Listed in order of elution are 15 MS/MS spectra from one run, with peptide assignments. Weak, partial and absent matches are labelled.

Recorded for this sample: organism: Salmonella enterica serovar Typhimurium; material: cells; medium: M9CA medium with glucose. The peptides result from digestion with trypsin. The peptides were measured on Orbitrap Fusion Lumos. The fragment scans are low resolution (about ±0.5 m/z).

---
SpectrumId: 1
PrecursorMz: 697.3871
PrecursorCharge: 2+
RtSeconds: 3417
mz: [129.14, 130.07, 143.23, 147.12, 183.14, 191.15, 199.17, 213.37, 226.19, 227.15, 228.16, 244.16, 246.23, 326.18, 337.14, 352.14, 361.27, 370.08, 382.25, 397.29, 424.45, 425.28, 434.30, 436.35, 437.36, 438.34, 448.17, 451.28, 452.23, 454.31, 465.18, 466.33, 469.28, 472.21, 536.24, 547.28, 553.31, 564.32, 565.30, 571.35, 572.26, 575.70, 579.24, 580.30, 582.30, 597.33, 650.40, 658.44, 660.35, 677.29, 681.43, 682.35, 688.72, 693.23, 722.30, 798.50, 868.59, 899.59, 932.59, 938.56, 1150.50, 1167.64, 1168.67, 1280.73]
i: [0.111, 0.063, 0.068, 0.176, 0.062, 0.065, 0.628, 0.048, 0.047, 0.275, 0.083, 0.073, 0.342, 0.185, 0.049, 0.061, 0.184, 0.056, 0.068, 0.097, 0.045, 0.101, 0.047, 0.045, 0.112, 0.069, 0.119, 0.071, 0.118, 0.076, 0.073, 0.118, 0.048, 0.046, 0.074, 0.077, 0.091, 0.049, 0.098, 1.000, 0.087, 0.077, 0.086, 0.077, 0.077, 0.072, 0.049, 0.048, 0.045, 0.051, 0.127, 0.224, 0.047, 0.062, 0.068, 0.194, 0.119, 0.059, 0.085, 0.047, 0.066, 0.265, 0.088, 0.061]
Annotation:
y1: 147.12
y2: 246.23
y3: 361.27
y5: 571.35
y7: 798.50
y8: 899.59
y11: 1167.64
y12: 1280.73
b2: 227.15
y1-H2O: 129.14
y5-H2O: 553.31
y6-H2O: 681.43
y6-NH3: 682.35
y9-H2O: 938.56
y11-NH3: 1150.50
b6-NH3: 579.24
b7-H2O: 677.29
a2: 199.17
y5 13C: 572.26
y11 13C: 1168.67
Interpretation: ILD[-18.0106]NGTVQPLDVK
How sure: high, 85%
Also possible: none in contention

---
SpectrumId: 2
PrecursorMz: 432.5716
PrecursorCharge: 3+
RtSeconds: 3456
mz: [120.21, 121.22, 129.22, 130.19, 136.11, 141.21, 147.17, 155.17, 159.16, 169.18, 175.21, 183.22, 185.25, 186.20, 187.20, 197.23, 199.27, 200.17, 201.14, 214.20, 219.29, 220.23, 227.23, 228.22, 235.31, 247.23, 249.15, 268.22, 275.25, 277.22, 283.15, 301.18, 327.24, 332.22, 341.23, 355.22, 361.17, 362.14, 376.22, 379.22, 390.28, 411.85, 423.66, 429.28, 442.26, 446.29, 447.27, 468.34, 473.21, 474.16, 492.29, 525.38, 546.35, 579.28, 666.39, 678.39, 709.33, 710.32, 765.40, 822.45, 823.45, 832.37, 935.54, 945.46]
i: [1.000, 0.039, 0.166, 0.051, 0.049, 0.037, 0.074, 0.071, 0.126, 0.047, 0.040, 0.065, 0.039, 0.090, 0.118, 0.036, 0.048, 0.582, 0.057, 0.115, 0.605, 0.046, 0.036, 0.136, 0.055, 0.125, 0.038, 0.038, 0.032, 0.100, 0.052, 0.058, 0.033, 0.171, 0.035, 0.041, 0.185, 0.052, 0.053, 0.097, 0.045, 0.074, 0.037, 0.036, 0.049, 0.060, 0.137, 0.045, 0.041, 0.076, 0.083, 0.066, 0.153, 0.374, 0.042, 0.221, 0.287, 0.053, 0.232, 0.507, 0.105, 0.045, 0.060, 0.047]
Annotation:
y1: 147.17
y2: 275.25
y3: 332.22
y4: 447.27
y5: 546.35
y6: 709.33
y6^2+: 355.22
y7: 822.45
y7^2+: 411.85
y8: 935.54
y8^2+: 468.34
y9^2+: 525.38
b2: 247.23
b3: 361.17
y4-H2O: 429.28
a2: 219.29
a4: 446.29
immonium F: 120.21
b3 13C: 362.14
y6 13C: 710.32
y7 13C: 823.45
Interpretation: FVNILM[+31.9898]VDGKK
How sure: high, 90%
Also possible: none in contention

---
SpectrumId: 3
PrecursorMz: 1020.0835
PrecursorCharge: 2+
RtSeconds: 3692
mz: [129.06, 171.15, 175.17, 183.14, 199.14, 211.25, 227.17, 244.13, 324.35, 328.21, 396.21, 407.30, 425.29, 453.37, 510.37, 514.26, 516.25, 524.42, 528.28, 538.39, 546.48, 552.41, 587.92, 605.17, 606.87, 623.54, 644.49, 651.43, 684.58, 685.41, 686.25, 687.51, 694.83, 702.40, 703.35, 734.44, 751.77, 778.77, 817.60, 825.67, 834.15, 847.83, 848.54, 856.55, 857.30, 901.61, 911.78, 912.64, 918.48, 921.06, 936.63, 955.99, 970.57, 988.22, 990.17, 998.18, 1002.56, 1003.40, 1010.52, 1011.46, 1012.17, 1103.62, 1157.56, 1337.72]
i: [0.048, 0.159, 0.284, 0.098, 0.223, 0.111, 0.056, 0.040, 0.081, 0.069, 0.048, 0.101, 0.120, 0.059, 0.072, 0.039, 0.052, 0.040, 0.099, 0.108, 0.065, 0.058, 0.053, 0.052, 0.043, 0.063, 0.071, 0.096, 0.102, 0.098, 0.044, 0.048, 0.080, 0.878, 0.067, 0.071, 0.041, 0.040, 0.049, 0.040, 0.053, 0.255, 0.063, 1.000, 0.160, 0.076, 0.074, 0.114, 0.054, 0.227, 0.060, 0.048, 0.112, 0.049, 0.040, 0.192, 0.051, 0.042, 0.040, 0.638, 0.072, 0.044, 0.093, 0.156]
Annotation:
y1: 175.17
y4: 516.25
y6: 702.40
y8: 918.48
y10^2+: 587.92
y11^2+: 644.49
y12^2+: 694.83
y15^2+: 856.55
y16^2+: 921.06
y17^2+: 970.57
b2: 199.14
b3: 328.21
b4: 425.29
b5: 538.39
b6: 651.43
b9: 936.63
b12: 1337.72
y10-NH3: 1157.56
b4-H2O: 407.30
b7-H2O: 734.44
a2: 171.15
a5: 510.37
a6: 623.54
precursor-H2O^2+: 1011.46
y6 13C: 703.35
Interpretation: VVEPLITLAK[+57.0215]TDSVANRR
How sure: moderate, 75%
Also possible: none in contention

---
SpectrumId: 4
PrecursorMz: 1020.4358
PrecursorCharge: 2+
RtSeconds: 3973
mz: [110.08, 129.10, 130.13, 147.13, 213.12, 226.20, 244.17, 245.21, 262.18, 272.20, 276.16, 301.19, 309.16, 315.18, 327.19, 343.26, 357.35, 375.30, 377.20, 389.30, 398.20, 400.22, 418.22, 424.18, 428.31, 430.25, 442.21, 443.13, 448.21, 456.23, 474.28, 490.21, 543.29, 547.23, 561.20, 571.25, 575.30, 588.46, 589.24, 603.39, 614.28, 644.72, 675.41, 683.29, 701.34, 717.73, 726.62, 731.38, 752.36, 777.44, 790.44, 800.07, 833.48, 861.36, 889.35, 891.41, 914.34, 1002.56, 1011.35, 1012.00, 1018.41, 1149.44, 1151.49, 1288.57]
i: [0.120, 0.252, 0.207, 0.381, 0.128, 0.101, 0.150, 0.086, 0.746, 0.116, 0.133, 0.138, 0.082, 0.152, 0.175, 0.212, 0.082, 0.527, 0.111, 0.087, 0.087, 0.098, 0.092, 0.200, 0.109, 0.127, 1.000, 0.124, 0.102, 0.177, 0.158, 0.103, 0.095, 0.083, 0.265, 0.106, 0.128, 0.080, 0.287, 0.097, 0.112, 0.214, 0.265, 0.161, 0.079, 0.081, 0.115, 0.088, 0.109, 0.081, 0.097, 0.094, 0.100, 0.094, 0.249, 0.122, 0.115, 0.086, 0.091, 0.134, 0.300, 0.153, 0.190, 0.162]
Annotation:
y1: 147.13
y2: 262.18
y3: 375.30
y4: 474.28
y5: 588.46
y6: 675.41
y7: 790.44
y8: 891.41
y10: 1151.49
y11: 1288.57
y13^2+: 800.07
b2: 213.12
b3: 327.19
b4: 442.21
b5: 589.24
b6: 752.36
b7: 889.35
b8: 1018.41
b9: 1149.44
b14^2+: 833.48
y1-H2O: 129.10
y2-H2O: 244.17
b3-H2O: 309.16
b4-H2O: 424.18
b5-H2O: 571.25
a5: 561.20
a7: 861.36
precursor-H2O^2+: 1011.35
immonium H: 110.08
b4 13C: 443.13
Interpretation: [+26.0157]-EGNDFYHEMTDSNVIDK
How sure: low, 45%
Also possible: [+26.0157]-EGNDFYHEMTDSNVLDK (low, 45%)
The I/L forms fit the peaks equally well.

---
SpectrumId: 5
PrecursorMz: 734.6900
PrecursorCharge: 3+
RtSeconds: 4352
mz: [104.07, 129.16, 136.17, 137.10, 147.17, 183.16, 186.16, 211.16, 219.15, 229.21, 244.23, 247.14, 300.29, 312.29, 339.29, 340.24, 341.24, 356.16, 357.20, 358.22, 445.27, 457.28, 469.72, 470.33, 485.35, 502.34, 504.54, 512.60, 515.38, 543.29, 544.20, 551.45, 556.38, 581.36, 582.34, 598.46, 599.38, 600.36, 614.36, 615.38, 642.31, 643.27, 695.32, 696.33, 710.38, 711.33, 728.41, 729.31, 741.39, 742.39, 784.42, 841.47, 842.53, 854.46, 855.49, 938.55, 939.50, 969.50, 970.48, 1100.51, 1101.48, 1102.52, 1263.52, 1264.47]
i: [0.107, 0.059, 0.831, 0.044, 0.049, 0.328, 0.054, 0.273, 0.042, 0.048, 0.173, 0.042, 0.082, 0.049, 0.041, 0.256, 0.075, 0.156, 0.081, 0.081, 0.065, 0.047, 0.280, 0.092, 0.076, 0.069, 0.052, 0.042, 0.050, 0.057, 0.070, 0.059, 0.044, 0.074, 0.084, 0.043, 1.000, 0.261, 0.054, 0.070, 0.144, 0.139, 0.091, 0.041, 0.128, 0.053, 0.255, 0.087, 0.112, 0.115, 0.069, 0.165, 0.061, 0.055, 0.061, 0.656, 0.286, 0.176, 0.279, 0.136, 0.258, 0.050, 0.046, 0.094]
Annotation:
y1: 147.17
y2: 244.23
y3: 358.22
y4: 445.27
y5: 502.34
y6: 599.38
y6^2+: 300.29
y7: 728.41
y8: 841.47
y9: 938.55
y9^2+: 469.72
y10: 1101.48
y10^2+: 551.45
b2: 186.16
b5: 543.29
b6: 642.31
b7: 741.39
b8: 854.46
b9: 969.50
b10: 1100.51
b11: 1263.52
y1-H2O: 129.16
y3-H2O: 340.24
y6-H2O: 581.36
y6-NH3: 582.34
y7-H2O: 710.38
b18-H2O^2+: 970.48
a6: 614.36
immonium M: 104.07
immonium Y: 136.17
y6 13C: 600.36
y7 13C: 729.31
y8 13C: 842.53
y9 13C: 939.50
y10 13C: 1102.52
Interpretation: GQYGHVVIDMYPLEPGSNPK at M+1
How sure: moderate, 80%
Also possible: none in contention

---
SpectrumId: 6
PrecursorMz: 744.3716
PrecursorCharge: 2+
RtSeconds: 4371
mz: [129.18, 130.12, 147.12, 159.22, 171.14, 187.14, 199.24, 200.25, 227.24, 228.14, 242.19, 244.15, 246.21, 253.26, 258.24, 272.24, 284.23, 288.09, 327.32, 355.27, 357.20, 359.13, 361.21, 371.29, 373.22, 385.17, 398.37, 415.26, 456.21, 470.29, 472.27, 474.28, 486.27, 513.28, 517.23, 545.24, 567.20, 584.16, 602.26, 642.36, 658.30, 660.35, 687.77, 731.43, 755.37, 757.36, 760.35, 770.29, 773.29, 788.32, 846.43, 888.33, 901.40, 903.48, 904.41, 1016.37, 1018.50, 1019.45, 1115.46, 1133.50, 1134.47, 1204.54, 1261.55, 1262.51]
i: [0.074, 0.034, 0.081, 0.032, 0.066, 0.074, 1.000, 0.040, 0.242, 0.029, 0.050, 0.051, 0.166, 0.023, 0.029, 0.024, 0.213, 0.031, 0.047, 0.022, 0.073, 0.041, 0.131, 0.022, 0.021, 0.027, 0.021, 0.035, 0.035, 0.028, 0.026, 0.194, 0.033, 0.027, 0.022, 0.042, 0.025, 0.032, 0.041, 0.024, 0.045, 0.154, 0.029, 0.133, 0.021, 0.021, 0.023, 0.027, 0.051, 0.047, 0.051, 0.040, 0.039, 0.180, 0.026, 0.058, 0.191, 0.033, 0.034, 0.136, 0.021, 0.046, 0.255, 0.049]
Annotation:
y1: 147.12
y2: 246.21
y3: 361.21
y4: 474.28
y5: 660.35
y6: 731.43
y7: 846.43
y8: 903.48
y9: 1018.50
y10: 1133.50
y11: 1204.54
y12: 1261.55
b2: 227.24
b3: 284.23
b4: 355.27
b5: 470.29
b8: 757.36
y1-H2O: 129.18
y4-H2O: 456.21
y10-H2O: 1115.46
a2: 199.24
a4: 327.32
immonium W: 159.22
y8 13C: 904.41
y9 13C: 1019.45
y10 13C: 1134.47
y12 13C: 1262.51
Interpretation: IIGADN[+0.9840]GDAWIDVK
How sure: low, 50%
Also possible: IIGADN[+0.9840]GDAWLDVK (low, 50%)
The I/L forms fit the peaks equally well.

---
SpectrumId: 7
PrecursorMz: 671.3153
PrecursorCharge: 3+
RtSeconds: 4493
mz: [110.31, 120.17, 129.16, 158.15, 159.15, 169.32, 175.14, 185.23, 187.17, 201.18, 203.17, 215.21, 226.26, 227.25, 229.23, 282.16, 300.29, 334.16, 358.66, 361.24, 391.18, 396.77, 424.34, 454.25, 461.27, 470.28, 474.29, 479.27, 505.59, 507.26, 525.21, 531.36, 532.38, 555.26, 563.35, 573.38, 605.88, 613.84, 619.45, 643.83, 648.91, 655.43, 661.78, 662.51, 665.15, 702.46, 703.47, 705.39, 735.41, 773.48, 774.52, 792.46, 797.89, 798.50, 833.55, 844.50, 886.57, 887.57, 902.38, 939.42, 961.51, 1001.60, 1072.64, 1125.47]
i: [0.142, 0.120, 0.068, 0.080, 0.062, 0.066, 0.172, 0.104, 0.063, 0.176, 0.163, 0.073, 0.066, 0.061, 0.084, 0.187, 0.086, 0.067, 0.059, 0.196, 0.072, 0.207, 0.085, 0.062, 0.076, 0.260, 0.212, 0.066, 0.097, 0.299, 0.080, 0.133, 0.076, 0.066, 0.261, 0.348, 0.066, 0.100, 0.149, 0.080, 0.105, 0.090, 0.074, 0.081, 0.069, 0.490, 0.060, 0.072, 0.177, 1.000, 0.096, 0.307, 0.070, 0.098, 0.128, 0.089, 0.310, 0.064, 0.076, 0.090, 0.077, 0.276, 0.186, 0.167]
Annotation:
y1: 175.14
y2: 361.24
y3: 474.29
y4: 573.38
y5: 702.46
y6: 773.48
y7: 886.57
y8: 1001.60
y9: 1072.64
b3: 282.16
b6: 507.26
b8: 735.41
b9: 792.46
b9^2+: 396.77
b10: 939.42
b10^2+: 470.28
b11^2+: 505.59
b12: 1125.47
b12^2+: 563.35
b14^2+: 655.43
y1-NH3: 158.15
b10-H2O^2+: 461.27
a6: 479.27
precursor-H2O^3+: 665.15
y5 13C: 703.47
y6 13C: 774.52
y7 13C: 887.57
Interpretation: SGHPGAPMGM[+15.9949]ADIAEVLWR at M+1
How sure: high, 90%
Also possible: none in contention

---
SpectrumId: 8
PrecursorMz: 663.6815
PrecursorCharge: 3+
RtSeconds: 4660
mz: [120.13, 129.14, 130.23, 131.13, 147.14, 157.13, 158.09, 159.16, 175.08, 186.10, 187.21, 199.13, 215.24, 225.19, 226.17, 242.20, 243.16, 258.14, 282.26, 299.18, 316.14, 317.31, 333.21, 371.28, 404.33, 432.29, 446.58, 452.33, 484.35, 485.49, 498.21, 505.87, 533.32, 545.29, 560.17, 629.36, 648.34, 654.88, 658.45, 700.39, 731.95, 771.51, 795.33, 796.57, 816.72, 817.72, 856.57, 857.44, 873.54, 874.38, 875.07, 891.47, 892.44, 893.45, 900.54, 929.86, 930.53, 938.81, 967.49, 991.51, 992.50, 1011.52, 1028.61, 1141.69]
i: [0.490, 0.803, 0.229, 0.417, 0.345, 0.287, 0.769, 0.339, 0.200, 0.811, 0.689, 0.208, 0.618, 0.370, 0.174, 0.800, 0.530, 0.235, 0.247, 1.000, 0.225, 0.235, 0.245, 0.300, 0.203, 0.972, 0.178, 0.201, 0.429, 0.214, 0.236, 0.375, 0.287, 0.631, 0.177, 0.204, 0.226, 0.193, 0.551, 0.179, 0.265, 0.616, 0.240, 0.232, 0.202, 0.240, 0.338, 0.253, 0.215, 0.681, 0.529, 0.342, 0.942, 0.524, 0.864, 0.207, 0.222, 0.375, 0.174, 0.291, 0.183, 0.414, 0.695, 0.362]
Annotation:
y1: 147.14
y2: 333.21
y3: 404.33
y4: 533.32
y5: 648.34
y6: 795.33
y7: 892.44
y8: 991.51
y9^2+: 560.17
y12^2+: 731.95
y15^2+: 874.38
y16^2+: 938.81
b2: 242.20
b3: 299.18
y1-H2O: 129.14
y2-NH3: 316.14
b3-NH3: 282.26
immonium F: 120.13
y7 13C: 893.45
y8 13C: 992.50
Interpretation: IQGVETELKVPFN[+0.9840]EAWK
How sure: very high, 98%
Also possible: none in contention

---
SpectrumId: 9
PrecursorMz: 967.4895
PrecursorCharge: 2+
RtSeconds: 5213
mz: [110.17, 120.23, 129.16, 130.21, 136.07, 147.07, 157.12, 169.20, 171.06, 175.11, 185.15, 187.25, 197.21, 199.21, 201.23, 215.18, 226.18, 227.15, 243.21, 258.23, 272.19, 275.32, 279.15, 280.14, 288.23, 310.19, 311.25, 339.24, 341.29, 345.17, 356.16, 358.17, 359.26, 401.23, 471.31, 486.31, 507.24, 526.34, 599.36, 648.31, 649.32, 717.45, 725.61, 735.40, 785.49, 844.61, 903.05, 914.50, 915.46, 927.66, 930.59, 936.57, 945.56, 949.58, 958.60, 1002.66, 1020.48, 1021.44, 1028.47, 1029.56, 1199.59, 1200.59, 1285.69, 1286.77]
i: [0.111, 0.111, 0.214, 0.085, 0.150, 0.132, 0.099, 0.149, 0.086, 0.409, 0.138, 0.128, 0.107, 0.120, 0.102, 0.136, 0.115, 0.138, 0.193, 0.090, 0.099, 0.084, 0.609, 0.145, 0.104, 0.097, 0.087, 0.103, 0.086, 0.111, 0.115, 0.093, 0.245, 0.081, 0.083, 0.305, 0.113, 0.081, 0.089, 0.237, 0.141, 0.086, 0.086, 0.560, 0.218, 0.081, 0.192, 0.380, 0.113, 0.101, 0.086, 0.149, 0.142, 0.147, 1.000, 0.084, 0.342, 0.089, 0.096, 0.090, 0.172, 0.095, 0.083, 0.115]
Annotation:
y1: 175.11
y2: 288.23
y3: 359.26
y7: 785.49
y8: 914.50
y9: 1029.56
y11: 1199.59
y16^2+: 903.05
b2: 243.21
b3: 356.16
b4: 507.24
b6: 735.40
b9: 1020.48
y1-H2O: 157.12
y3-H2O: 341.29
y4-NH3: 471.31
a2: 215.18
precursor-H2O^2+: 958.60
y8 13C: 915.46
b9 13C: 1021.44
y11 13C: 1200.59
Interpretation: ELLEIDGLDEPTVEALR with a sodium ion in place of a proton (+21.982 Da) (unlocalised)
How sure: high, 90%
Also possible: none in contention

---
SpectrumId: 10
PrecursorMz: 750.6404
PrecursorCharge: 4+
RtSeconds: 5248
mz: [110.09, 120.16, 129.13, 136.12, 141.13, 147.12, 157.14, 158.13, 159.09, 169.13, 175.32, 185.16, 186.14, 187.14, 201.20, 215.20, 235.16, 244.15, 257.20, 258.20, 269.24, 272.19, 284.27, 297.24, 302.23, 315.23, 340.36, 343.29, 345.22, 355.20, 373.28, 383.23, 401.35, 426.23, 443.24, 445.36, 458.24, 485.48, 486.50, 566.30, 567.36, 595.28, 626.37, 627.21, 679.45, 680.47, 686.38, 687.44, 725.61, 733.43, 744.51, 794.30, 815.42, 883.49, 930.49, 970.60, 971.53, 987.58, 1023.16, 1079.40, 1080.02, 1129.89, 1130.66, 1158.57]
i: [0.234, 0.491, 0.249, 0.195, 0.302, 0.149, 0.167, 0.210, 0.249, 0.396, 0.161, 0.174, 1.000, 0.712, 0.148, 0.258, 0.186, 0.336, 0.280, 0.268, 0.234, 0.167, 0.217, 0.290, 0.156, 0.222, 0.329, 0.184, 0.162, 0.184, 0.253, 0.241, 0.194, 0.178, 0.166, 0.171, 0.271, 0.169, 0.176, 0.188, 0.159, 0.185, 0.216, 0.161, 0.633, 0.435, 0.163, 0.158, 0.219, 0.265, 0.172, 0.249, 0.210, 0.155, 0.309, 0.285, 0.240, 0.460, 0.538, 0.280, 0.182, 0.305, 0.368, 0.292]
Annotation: none
Interpretation: none found

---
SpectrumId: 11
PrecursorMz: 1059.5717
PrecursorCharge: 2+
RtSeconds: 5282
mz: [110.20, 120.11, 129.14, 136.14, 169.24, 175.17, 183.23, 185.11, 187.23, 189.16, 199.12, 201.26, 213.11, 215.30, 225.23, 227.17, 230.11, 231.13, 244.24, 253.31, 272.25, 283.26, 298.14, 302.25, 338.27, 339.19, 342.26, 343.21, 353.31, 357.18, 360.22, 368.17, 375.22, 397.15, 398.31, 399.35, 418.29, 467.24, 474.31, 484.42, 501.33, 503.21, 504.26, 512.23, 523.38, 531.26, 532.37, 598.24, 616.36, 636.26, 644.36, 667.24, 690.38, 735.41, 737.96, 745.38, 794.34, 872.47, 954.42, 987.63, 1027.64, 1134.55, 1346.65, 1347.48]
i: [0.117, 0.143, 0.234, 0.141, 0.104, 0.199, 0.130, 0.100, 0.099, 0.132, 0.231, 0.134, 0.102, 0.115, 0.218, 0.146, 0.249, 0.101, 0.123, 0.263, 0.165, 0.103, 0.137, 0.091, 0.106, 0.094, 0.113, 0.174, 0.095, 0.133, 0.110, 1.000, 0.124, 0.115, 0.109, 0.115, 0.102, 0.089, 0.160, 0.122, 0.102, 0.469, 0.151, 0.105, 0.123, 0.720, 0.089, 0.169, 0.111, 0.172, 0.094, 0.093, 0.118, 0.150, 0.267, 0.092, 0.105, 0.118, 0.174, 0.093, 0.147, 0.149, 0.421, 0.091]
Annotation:
y1: 175.17
y3: 360.22
y4: 523.38
y5: 636.26
y6: 735.41
y7: 872.47
y9: 1134.55
y11: 1346.65
y12^2+: 737.96
b2: 253.31
b3: 368.17
b4: 531.26
b5: 644.36
y3-H2O: 342.26
a2: 225.23
a4: 503.21
a5: 616.36
immonium Y: 136.14
b4 13C: 532.37
y11 13C: 1347.48
Interpretation: [+26.0157]-ILDYIKPDYVHVLYQGR
How sure: high, 90%
Also possible: none in contention

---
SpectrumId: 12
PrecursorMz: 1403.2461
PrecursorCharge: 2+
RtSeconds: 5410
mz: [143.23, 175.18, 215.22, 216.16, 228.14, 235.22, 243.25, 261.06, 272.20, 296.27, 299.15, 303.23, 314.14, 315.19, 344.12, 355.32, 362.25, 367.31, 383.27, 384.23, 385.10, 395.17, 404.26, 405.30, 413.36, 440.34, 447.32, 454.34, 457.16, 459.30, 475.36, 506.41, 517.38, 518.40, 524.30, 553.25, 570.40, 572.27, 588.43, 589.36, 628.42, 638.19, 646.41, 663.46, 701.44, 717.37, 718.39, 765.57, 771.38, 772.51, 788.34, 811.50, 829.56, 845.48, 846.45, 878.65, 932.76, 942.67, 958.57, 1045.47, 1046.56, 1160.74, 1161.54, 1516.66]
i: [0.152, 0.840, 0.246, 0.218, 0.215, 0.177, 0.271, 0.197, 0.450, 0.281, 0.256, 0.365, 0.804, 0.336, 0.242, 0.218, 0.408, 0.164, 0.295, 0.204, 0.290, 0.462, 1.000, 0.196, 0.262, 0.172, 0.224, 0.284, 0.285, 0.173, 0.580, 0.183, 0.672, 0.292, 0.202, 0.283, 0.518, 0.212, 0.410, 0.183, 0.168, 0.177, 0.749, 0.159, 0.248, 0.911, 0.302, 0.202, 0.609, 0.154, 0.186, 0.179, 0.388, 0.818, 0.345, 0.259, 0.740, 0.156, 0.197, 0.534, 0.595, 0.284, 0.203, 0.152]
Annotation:
y1: 175.18
y5: 570.40
y6: 788.34
y13: 1516.66
y16^2+: 932.76
b2: 215.22
b3: 362.25
b4: 475.36
b5: 588.43
b6: 701.44
b7: 829.56
b8: 942.67
b3-H2O: 344.12
b4-H2O: 457.16
b7-H2O: 811.50
a4: 447.32
b5 13C: 589.36
Interpretation: LTM[+15.9949]LLLQLPHIGQVQC[+57.0215]GVW[+31.9898]PAQVR
How sure: low, 40%
Also possible: none in contention

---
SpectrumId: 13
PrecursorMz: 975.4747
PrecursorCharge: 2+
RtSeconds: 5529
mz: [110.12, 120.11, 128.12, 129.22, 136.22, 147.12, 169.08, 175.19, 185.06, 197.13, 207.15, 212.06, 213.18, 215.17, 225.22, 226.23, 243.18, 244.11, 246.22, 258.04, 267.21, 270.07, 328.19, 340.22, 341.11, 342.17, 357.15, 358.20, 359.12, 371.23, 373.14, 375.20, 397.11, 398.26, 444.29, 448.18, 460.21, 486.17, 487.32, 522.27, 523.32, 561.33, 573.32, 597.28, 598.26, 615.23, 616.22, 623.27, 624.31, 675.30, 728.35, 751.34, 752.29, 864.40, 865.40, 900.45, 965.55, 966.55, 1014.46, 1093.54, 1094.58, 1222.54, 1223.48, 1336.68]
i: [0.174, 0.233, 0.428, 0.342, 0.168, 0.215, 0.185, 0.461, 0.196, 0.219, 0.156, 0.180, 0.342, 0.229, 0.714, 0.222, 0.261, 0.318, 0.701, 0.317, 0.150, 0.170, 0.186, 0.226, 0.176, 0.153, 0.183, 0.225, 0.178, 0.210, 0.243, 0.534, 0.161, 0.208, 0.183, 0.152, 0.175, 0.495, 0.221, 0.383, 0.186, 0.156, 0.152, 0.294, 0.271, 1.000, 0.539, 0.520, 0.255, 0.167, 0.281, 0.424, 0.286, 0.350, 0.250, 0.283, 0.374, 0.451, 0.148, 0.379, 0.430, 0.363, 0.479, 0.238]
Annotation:
y1: 175.19
y2: 246.22
y3: 375.20
y4: 522.27
y5: 623.27
y6: 751.34
y7: 864.40
y8: 965.55
y9: 1093.54
y10: 1222.54
b2: 243.18
b3: 358.20
b4: 486.17
b5: 615.23
b6: 728.35
y3-H2O: 357.15
b3-H2O: 340.22
b5-H2O: 597.28
a1: 128.12
a2: 215.17
precursor-H2O^2+: 966.55
immonium F: 120.11
b4 13C: 487.32
b5 13C: 616.22
y5 13C: 624.31
y7 13C: 865.40
Interpretation: [+42.0106]-LSDQEIEQTLQTFEAR
How sure: high, 85%
Also possible: none in contention

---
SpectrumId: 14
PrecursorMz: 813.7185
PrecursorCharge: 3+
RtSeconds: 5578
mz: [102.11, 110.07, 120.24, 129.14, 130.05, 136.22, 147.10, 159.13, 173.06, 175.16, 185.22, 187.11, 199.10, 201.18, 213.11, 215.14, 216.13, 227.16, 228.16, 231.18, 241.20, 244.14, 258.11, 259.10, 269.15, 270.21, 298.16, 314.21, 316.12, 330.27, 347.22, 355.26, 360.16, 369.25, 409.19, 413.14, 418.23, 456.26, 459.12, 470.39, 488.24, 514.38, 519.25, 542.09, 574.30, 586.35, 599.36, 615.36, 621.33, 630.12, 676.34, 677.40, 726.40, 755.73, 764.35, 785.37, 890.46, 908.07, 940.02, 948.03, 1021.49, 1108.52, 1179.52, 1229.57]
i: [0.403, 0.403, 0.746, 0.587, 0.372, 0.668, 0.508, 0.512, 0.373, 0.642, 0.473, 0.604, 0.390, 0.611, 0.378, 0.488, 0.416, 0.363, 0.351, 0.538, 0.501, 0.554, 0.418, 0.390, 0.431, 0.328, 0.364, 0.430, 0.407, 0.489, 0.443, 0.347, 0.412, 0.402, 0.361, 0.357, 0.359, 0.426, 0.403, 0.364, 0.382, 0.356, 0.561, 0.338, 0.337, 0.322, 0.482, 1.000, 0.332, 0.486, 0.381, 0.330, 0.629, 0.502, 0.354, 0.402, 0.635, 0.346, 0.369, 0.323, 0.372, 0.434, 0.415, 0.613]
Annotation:
y1: 147.10
y3: 347.22
y4: 418.23
y5: 519.25
y8: 890.46
b2: 231.18
b3: 360.16
b4: 488.24
y1-H2O: 129.14
b2-H2O: 213.11
Interpretation: TEEQAAALEETAASM[+15.9949]EQ[+0.9840]LTATVK
How sure: moderate, 70%
Also possible: TEEQASSVEQTAASMEQITATVK (very low, 15%)

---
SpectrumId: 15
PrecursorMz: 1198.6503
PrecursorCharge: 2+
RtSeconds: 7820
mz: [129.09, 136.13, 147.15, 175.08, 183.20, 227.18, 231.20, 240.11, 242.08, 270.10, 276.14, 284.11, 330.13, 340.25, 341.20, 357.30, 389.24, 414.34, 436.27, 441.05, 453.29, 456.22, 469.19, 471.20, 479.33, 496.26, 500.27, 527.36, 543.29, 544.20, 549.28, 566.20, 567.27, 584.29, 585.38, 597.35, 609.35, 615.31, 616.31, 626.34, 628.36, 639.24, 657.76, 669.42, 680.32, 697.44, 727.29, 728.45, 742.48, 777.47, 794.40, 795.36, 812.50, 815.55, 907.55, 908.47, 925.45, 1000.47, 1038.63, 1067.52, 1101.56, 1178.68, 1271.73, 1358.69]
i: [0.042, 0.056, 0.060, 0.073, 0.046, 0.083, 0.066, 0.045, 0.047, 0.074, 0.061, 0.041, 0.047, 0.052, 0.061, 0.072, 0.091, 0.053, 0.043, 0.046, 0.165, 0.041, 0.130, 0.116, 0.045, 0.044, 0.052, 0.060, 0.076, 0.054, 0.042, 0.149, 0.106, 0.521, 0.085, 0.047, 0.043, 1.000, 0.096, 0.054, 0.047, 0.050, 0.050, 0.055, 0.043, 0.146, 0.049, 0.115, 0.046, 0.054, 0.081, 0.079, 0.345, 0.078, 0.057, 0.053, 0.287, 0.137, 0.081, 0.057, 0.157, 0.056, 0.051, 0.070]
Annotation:
y1: 147.15
y2: 276.14
y3: 389.24
y5: 615.31
y6: 728.45
y7: 815.55
y9: 1000.47
y10: 1101.56
y12: 1271.73
y13: 1358.69
b3: 270.10
b4: 357.30
b5: 471.20
b6: 584.29
b7: 697.44
b8: 812.50
b9: 925.45
b10: 1038.63
y1-H2O: 129.09
y4-H2O: 500.27
y5-H2O: 597.35
b5-H2O: 453.29
b6-H2O: 566.20
b7-NH3: 680.32
b8-H2O: 794.40
b9-H2O: 907.55
b12-H2O: 1178.68
a3: 242.08
a7: 669.42
b6 13C: 585.38
y5 13C: 616.31
Interpretation: [+42.0106]-AGVSNLLDILSAVTGQSIPELEK
How sure: low, 50%
Also possible: none in contention